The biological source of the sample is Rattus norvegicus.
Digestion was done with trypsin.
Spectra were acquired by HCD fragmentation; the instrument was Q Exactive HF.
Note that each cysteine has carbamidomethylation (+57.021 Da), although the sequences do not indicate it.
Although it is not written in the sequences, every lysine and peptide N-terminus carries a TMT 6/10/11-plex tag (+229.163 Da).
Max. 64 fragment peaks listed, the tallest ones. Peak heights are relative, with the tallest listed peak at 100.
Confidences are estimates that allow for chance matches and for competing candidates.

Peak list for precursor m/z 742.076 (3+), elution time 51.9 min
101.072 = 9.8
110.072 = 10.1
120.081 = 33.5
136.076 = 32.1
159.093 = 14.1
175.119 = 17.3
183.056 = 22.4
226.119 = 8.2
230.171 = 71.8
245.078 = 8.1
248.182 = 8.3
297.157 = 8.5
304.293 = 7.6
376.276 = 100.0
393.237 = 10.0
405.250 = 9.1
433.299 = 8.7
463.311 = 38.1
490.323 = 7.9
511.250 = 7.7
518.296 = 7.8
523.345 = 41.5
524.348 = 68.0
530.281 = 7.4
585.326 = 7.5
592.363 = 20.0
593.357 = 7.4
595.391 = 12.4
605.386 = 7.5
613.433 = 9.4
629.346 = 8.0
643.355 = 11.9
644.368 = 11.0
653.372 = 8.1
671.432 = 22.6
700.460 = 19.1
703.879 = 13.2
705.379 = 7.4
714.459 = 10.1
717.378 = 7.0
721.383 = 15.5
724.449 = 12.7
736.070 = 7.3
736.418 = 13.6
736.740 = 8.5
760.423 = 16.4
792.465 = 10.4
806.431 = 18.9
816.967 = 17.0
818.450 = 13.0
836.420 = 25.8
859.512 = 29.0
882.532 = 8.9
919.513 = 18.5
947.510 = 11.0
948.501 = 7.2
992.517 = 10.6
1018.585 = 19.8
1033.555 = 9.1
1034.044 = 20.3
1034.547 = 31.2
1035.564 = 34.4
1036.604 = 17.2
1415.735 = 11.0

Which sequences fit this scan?
1. YLFRPEEIELLICGSR (99%)

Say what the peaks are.
175.119,y1+
705.379,y6+
818.450,y7+
947.510,y8+
1415.735,y12+
393.237,b1+
405.250,b4++
1035.564,b6+
518.296,b6++
703.879,b9++
760.423,b10++
816.967,b11++
792.465,b4-NH3+
736.070,precursor-H2O+++
120.081,Imm-F
136.076,Imm-Y
230.171,tag ion

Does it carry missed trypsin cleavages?
No site was missed.

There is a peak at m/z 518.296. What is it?
m/z 518.296 represents b6++, namely the first 6 residues (YLFRPE), charge 2+.